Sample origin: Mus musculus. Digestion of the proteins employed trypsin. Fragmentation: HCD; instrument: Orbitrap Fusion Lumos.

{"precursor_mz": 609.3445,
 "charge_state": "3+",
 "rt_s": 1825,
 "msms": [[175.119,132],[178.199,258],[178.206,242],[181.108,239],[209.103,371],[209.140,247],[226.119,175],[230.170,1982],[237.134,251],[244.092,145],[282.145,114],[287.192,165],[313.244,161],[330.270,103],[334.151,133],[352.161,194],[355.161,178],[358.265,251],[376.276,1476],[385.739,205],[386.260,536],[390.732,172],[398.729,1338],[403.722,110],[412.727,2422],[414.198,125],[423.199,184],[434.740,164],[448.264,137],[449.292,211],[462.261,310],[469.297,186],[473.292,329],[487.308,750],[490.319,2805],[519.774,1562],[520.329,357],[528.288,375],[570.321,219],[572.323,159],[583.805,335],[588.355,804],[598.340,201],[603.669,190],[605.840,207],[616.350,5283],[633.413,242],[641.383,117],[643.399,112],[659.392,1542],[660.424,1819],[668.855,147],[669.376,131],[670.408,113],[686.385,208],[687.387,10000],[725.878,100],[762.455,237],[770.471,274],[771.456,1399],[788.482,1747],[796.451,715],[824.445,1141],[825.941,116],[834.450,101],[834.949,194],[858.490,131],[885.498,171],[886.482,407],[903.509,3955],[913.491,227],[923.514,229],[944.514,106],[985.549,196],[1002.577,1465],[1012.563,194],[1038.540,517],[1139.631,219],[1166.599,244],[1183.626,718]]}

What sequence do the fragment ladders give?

The 3+ precursor ion, m/z 609.3445, has neutral mass 1825.012 Da.

In the y series, reading runs from the C-terminus and begins at water plus a proton (19.018):
y1 376.276: +357.258 = K(+229.16)
y2 490.319: +114.043 = N
y(n) 660.424: +170.105 = a gap consistent with A + V, or G + L/I
y(n) 788.482: +128.058 = Q
y(n) 903.509: +115.027 = D
y(n) 1002.577: +99.068 = V
y(n) 1139.631: +137.054 = H
Last y ion to MH+: 686.39 = an unassigned stretch

b ions: N-terminus first, starting mass one proton (1.007):
b1 287.192: +286.185 = G with the terminal +229.16
b2 386.260: +99.068 = V
b3 487.308: +101.048 = T
b4 616.350: +129.042 = E
b5 687.387: +71.037 = A
b6 824.445: +137.058 = H
b7 923.514: +99.069 = V
b8 1038.540: +115.026 = D
b9 1166.599: +128.059 = Q
Gap from the last b ion to MH+ - H2O: 641.41 = an unassigned stretch

Combined: [TMT6plex]-GVTEAHVDQ[170.105]NK[TMT6plex]. These steps give only the mass of each gap.

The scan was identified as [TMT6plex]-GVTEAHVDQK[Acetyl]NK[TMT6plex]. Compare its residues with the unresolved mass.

K[Acetyl] weighs 170.106, for the gap of 170.105.
Its calculated mass is 1825.010 Da, and the precursor gives 1825.012.

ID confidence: 90%
Matched peaks: internal-AH-28 at 181.108, internal-AH at 209.103, internal-HV-28 at 209.140, intact tag at 230.170, internal-HV at 237.134, internal-DQ at 244.092, b1 at 287.192, internal-HVD at 352.161, a2 at 358.265, y1 at 376.276, b2 at 386.260, b6-18^2+ at 403.722, b6^2+ at 412.727, internal-DQK[Acetyl] at 414.198, internal-AHVD at 423.199, b7^2+ at 462.261, b3-18 at 469.297, y2-17 at 473.292, b3 at 487.308, y2 at 490.319, b8^2+ at 519.774, y7^2+ at 570.321, b9^2+ at 583.805, a4 at 588.355, b4-18 at 598.340, precursor-17^3+ at 603.669, y8^2+ at 605.840, b4 at 616.350, y3-17 at 643.399, a5 at 659.392, y3 at 660.424, b10^2+ at 668.855, b5-18 at 669.376, b5 at 687.387, b11^2+ at 725.878, y4-18 at 770.471, y4-17 at 771.456, y4 at 788.482, a6 at 796.451, b6 at 824.445, y5-18 at 885.498, y5-17 at 886.482, y5 at 903.509, b7 at 923.514, y6-17 at 985.549, y6 at 1002.577, b8 at 1038.540, y7 at 1139.631, b9 at 1166.599